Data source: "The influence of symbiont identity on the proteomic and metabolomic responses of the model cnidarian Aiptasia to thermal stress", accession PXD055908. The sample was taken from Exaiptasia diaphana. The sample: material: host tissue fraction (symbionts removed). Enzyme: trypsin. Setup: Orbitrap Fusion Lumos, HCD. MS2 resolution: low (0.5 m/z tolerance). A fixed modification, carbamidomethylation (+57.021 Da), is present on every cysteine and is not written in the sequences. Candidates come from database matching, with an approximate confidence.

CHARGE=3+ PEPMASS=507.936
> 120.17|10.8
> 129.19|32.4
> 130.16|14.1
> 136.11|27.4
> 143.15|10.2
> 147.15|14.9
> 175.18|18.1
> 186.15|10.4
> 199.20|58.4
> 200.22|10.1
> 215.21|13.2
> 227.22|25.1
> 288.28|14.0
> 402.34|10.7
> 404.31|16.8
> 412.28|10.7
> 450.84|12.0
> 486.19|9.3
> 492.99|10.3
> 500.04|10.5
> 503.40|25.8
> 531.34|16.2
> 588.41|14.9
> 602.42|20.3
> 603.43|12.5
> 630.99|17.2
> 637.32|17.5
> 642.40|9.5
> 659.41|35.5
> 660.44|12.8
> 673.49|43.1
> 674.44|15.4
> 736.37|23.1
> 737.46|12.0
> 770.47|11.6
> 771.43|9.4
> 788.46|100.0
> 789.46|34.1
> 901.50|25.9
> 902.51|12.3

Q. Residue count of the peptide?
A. Residues: 13.

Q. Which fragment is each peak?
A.
175.18,y1
404.31,y3
503.40,y4
602.42,y5
673.49,y6
412.28,b3
637.32,b5
736.37,b6
737.46,b6 M+1

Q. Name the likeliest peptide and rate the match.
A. NCHPQVIAVVQTR
Conf.: very strong, 99%
Competing matches: none in contention

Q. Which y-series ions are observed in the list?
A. y1, y3, y4, y5 and y6.

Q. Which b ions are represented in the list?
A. b3, b5 and b6.